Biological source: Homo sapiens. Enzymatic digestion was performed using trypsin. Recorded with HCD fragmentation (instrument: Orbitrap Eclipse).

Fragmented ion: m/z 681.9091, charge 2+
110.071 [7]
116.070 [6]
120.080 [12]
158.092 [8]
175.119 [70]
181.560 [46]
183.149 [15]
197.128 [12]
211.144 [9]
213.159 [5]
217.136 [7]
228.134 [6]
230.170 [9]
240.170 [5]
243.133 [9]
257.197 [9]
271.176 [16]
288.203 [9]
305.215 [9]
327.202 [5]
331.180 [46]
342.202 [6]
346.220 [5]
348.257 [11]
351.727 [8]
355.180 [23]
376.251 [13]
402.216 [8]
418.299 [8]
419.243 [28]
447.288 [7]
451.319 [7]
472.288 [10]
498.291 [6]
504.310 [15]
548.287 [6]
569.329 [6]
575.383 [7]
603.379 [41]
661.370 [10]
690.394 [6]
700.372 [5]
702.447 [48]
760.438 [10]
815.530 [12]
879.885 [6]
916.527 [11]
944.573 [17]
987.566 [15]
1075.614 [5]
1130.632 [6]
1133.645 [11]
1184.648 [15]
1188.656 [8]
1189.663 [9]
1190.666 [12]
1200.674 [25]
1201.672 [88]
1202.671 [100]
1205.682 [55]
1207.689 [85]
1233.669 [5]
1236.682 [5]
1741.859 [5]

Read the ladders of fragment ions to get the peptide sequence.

Given a precursor m/z of 681.9091 and a charge of 2+, the neutral mass equals 1361.804 Da.

y-ion series, C-terminus onward, starting at 19.018 (water plus a proton):
y1 175.119: +156.101 = R
y2 288.203: +113.084 = L/I
y3 419.243: +131.040 = M
y4 548.287: +129.044 = E
y5 661.370: +113.083 = L/I
y6 760.438: +99.068 = V
y? 916.527: +156.089 = a gap that fits R, or G + V (order open)
y? 987.566: +71.039 = A
Between the last y ion and the whole peptide (MH+): 375.24 = A with the terminal +304.21

Start at 1.007 (a proton) and follow the b series from the N-terminus:
b1 376.251: +375.244 = A with the terminal +304.21
b2 447.288: +71.037 = A
b3 504.310: +57.022 = G
b4 603.379: +99.069 = V
b5 702.447: +99.068 = V
b6 815.530: +113.083 = L/I
b7 944.573: +129.043 = E
b8 1075.614: +131.041 = M
From the last b ion up to MH+ less water: 269.19 = a gap that fits L/I + R (order open)

The matched peptide is (tmtpro)-AAGVVLEMIR, calculated mass 1361.803 Da. Caveat: nothing in these steps tells L from I.

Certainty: 0.99
Identified fragments: 158.092 y1-NH3; 175.119 y1; 228.134 AGV internal; 271.176 y2-NH3; 288.203 y2; 305.215 intact tag; 327.202 AGVV internal; 342.202 VLE internal; 348.257 a1; 376.251 b1; 402.216 y3-NH3; 419.243 y3; 447.288 b2; 504.310 b3; 548.287 y4; 575.383 a4; 603.379 b4; 661.370 y5; 702.447 b5; 760.438 y6; 815.530 b6; 916.527 y8; 944.573 b7; 987.566 y9; 1075.614 b8